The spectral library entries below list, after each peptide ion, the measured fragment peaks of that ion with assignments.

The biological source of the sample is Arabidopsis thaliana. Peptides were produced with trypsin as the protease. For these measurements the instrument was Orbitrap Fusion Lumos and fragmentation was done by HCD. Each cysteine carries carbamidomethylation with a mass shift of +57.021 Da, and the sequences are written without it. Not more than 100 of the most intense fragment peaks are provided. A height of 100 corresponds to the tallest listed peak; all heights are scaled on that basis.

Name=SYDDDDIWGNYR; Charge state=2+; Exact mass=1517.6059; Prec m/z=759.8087
m/z	INTENSITY (%)	label
110.07	13
120.08	8
126.27	3
129.07	4
129.10	13
130.06	18
130.09	5
132.08	8
136.08	24	Y immonium
147.11	9
147.72	10
147.73	12
149.04	8
149.65	4
157.13	5
159.09	100	W immonium
167.05	5
171.15	11
173.13	6
174.09	6
175.12	19	y1
178.09	7
178.30	6
183.11	17
184.07	5
196.11	5
199.18	5
200.14	7
201.12	35
202.08	11
211.11	9
216.10	9
223.11	76	a2
227.17	6
228.13	21
239.30	5
251.10	14	b2
258.16	16
262.15	8
269.19	7
288.17	5
290.11	5
295.46	4
296.20	5
299.06	17
300.17	10
314.21	88
316.17	5
333.19	59
335.17	5
338.19	8	y2
346.09	9	internal DDD
355.07	7
359.03	9
402.19	5
416.04	6
427.29	43
446.28	32
461.11	9	internal DDDD
468.25	5
482.27	6
509.25	30	y4
559.36	16
585.38	6
613.37	9
618.33	7
662.33	12
695.33	43	y5
726.66	6
731.37	5
808.41	21	y6
923.43	18	y7
924.44	7
940.43	7
1038.46	16	y8
1047.98	7
1075.01	6
1083.50	7
1098.01	8
1103.56	12
1105.01	7
1153.50	12	y9
1161.55	8
1262.07	9
1268.52	42	y10
Confidence: 99%

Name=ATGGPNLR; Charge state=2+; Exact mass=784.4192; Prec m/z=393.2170
m/z	INTENSITY (%)	label
110.06	3
110.07	18
112.09	6	R-NH3 immonium
113.07	3
115.09	4
116.07	5
120.08	10
127.09	10
129.07	6
129.10	23
130.09	13
136.08	11
141.07	3
141.10	11
143.12	8
145.10	24	a2
147.11	14
149.02	12
155.08	9	b2-H2O
156.08	5
157.08	3
157.13	4
158.09	16	y1-NH3
159.08	9
159.27	3
160.38	4
167.08	5
173.07	3
173.09	11	b2
175.12	80	y1
178.29	5
181.06	5
185.16	21
186.12	4
191.08	20
194.09	6
198.09	4	internal TGG-H2O
210.09	4
211.11	4
211.14	7
212.10	16	b3-H2O
216.10	5	internal TGG
219.08	10
224.00	24
226.00	12
248.00	6
250.15	13	y4 2+
251.99	11
264.99	8
265.02	7
266.01	13
267.11	5
269.12	6	b4-H2O
274.19	28
280.00	6
281.17	6
283.00	16
283.03	72
288.20	6	y2
289.13	6
293.02	7
294.01	18
301.01	10
302.01	6
307.14	10
311.03	45
320.98	7
321.02	100
324.03	10
329.04	7
334.05	7
339.04	9
340.04	10
349.16	4
357.66	5
358.16	7
361.21	5
363.18	5
376.16	7
385.22	5	y3-NH3
402.24	7	y3
418.20	5
444.20	5
455.27	11
458.27	10
499.30	14	y4
505.24	5
538.47	4
540.36	10
556.32	16	y5
573.31	7
601.37	7
611.40	6
613.34	76	y6
662.50	4
Confidence: 99%

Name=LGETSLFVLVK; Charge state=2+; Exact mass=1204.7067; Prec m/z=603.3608
m/z	INTENSITY (%)	label
110.07	18
120.07	6
120.08	93	F immonium
129.10	28	y1-H2O
130.09	13	y1-NH3
136.08	27
143.12	23	a2
147.08	7
147.11	40	y1
156.08	9
159.08	12	internal GE-CO
159.09	12
171.11	97	b2
173.09	9
173.13	6	internal SL-CO
175.12	27
178.29	10
183.15	6
185.09	12
185.13	7
185.17	11	internal VL-CO
187.07	21	internal GE
187.14	6
197.13	9
198.09	6
199.18	7
201.12	15	internal SL
205.10	10
213.09	18
213.12	10
213.16	11	internal VL
215.14	9
216.10	7
226.12	9
228.13	14
228.17	7	y2-H2O
235.12	10
237.12	10
244.09	8
244.13	17
246.18	28	y2
261.16	8	internal LF
263.10	6
270.11	10	internal GET-H2O
272.16	11	a3
283.14	6
284.16	9
287.05	10
288.12	20	internal GET
300.12	9
300.16	30	b3
305.12	12
309.18	7
335.71	7
348.20	22
359.17	13
359.26	44	y3
360.23	24	internal LFV
369.18	6
385.21	7
401.20	6	b4
429.25	10
447.26	21	internal SLFV
449.24	6	internal TSLF
457.10	8
458.33	34	y4
461.29	12
470.23	7	b5-H2O
472.20	6
473.29	17
521.98	10
530.30	12
536.25	8
548.31	10
560.26	12
560.35	10
575.30	16
584.29	9
585.31	9
605.40	56	y5
616.36	23
635.30	10
643.38	10
659.33	9
661.39	15
673.36	17
716.36	13
717.39	7
718.48	23	y6
805.52	58	y7
829.44	16	b8-H2O
847.45	11	b8
906.56	76	y8
915.42	7
1035.60	29	y9
1074.61	14	y10-H2O
1075.63	17
1092.63	100	y10
1144.54	8
1172.82	7
Confidence: 99%

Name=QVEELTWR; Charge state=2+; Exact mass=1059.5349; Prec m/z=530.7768
m/z	INTENSITY (%)	label
110.07	8
120.08	11
129.10	20
136.08	100
141.10	5
143.12	5
147.04	3
147.72	7
156.08	9
158.09	4	y1-NH3
159.08	4
159.09	5	W immonium
167.09	24
169.13	4
173.13	4
175.12	20	y1
182.13	16
183.11	26
185.09	5
186.12	4
187.07	7
187.11	5
187.14	4
197.13	4
200.14	17	a2
201.12	19
210.12	8	b2-H2O
211.11	8	b2-NH3
215.14	7
226.12	4
228.13	4	b2
229.12	4
232.14	3
235.12	3
235.14	58
241.08	5
242.19	5
257.12	3
259.09	8
263.14	7
283.14	3
284.16	5
286.14	5
319.14	5
324.13	4
339.16	5	b3-H2O
340.15	4	b3-NH3
342.16	4
344.17	4	y2-NH3
346.19	4
360.20	5
361.20	8	y2
373.19	6
417.26	8
423.20	4
440.22	8
457.25	33
462.25	21	y3
492.75	23
499.25	4
502.35	40
510.23	5
521.77	30	precursor-H2O 2+
538.23	11
548.27	4
556.32	7
557.28	6
557.78	4
575.33	19	y4
606.81	7
625.33	5
630.36	7
643.35	27
655.31	4
657.30	4
662.31	5
664.32	40
685.30	6
689.37	3
704.37	18	y5
713.86	10
724.40	5
753.44	4
754.31	5
761.38	8
772.33	4
775.41	4
777.43	11
790.42	34
792.39	11
797.40	4
815.41	9	y6-H2O
833.42	45	y6
843.40	3
853.38	8
871.40	6
876.49	5
905.47	4
932.48	5	y7
984.50	9
Confidence: 99%